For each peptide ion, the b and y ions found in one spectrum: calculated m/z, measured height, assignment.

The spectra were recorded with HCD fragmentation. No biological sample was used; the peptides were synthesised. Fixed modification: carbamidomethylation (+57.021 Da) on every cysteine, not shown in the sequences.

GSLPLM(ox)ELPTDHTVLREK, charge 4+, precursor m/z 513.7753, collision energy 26
598.325 ... 1000 y10^2
598.985 ... 894 y15^3
744.360 ... 127 b7
636.680 ... 122 y16^3
399.219 ... 108 y10^3
592.982 ... 100 b16^3
719.388 ... 79 y12^2
792.906 ... 75 y13^2
654.867 ... 49 y11^2
549.799 ... 47 y9^2
441.761 ... 45 y7^2
145.061 ... 33 b2
566.635 ... 31 y14^3
499.275 ... 31 y8^2
849.448 ... 25 y14^2
882.516 ... 23 y7
258.145 ... 14 b3
147.113 ... 12 y1
615.317 ... 12 b6
468.282 ... 12 b5
528.940 ... 11 y13^3
355.198 ... 11 b4
857.444 ... 9 b8
545.341 ... 8 y4

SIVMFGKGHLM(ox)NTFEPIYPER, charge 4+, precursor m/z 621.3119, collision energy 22
387.711 ... 1000 y6^2
564.278 ... 876 y4
854.913 ... 729 b15^2
401.214 ... 531 y3
774.414 ... 343 y6
282.642 ... 186 y4^2
716.857 ... 168 b13^2
790.392 ... 165 b14^2
959.981 ... 142 b17^2
677.362 ... 111 y5
570.278 ... 96 b15^3
478.241 ... 86 b13^3
300.192 ... 79 b3
201.123 ... 62 b2
903.439 ... 57 b16^2
903.457 ... 57 y7
602.629 ... 47 b16^3
201.111 ... 38 y3^2
431.232 ... 33 b4
578.301 ... 30 b5
666.334 ... 30 b12^2
175.119 ... 27 y1
527.263 ... 25 b14^3
452.232 ... 15 y7^2
640.323 ... 15 b17^3
761.375 ... 15 y19^3
479.252 ... 14 b9^2
304.162 ... 12 y2
1041.513 ... 9 b18^2
728.352 ... 6 y18^3

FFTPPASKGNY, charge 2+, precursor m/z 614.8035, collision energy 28
833.415 ... 1000 y8
417.211 ... 828 y8^2
736.362 ... 477 y7
295.144 ... 451 b2
934.463 ... 252 y9
396.192 ... 208 b3
467.735 ... 185 y9^2
368.685 ... 119 y7^2
182.081 ... 86 y1
639.310 ... 41 y6
568.273 ... 39 y5
1047.526 ... 24 b10
524.267 ... 16 b10^2
493.245 ... 7 b4

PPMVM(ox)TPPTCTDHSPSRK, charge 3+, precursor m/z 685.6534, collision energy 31
643.301 ... 1000 y11^2
691.828 ... 972 y12^2
487.299 ... 710 y4
711.390 ... 548 y6
356.198 ... 446 y6^2
574.331 ... 438 y5
673.305 ... 305 b6
742.352 ... 249 y13^2
425.222 ... 219 b4
1344.563 ... 191 b12
741.315 ... 119 b13^2
865.403 ... 103 y15^2
147.113 ... 101 y1
826.417 ... 99 y7
930.924 ... 99 y16^2
326.153 ... 93 b3
572.257 ... 90 b5
815.869 ... 89 y14^2
195.113 ... 87 b2
1382.648 ... 81 y12

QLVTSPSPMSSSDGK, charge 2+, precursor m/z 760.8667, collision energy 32
992.435 ... 1000 y10
242.150 ... 616 b2
808.351 ... 548 y8
1180.515 ... 487 y12
341.218 ... 435 b3
1079.467 ... 358 y11
1279.583 ... 315 y13
580.257 ... 193 y6
204.134 ... 167 y2
496.721 ... 160 y10^2
147.113 ... 132 y1
895.383 ... 128 y9
319.161 ... 120 y3
406.193 ... 98 y4
356.153 ... 74 y7^2

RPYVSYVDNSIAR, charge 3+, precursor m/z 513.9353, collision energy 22
766.388 ... 1000 b6
675.342 ... 890 y6
560.315 ... 294 y5
603.325 ... 290 b5
774.410 ... 222 y7
446.272 ... 198 y4
359.240 ... 166 y3
865.457 ... 152 b7
433.232 ... 145 b7^2
516.293 ... 137 b4
246.156 ... 117 y2
591.283 ... 104 b10^2
387.709 ... 98 y7^2
980.484 ... 84 b8
490.745 ... 82 b8^2
383.698 ... 78 b6^2
338.175 ... 52 y6^2
417.224 ... 46 b3
547.767 ... 41 b9^2
469.241 ... 40 y8^2
175.119 ... 35 y1
937.474 ... 31 y8
280.661 ... 29 y5^2
254.161 ... 24 b2
302.166 ... 19 b5^2
1024.506 ... 18 y9
512.757 ... 16 y9^2
1094.526 ... 15 b9
1181.559 ... 11 b10
223.640 ... 8 y4^2

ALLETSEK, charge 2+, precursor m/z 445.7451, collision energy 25
706.362 ... 1000 y6
185.128 ... 335 b2
593.278 ... 294 y5
464.235 ... 135 y4
353.685 ... 99 y6^2
410.227 ... 48 y7^2
819.446 ... 43 y7
298.213 ... 33 b3
363.187 ... 28 y3
147.113 ... 15 y1
276.155 ... 11 y2
427.255 ... 6 b4

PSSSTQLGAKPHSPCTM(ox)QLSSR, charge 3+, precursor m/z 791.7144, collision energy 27
836.898 ... 1000 y15^2
1095.492 ... 831 y9
893.440 ... 578 y16^2
1138.542 ... 457 y21^2
708.822 ... 457 y12^2
1095.026 ... 392 y20^2
548.250 ... 270 y9^2
957.500 ... 262 b10
185.092 ... 197 b2
1051.510 ... 193 y19^2
639.826 ... 192 b13^2
1007.993 ... 156 y18^2
359.156 ... 154 b4
591.766 ... 150 y10^2
596.309 ... 132 b12^2
1182.524 ... 127 y10
588.262 ... 122 b6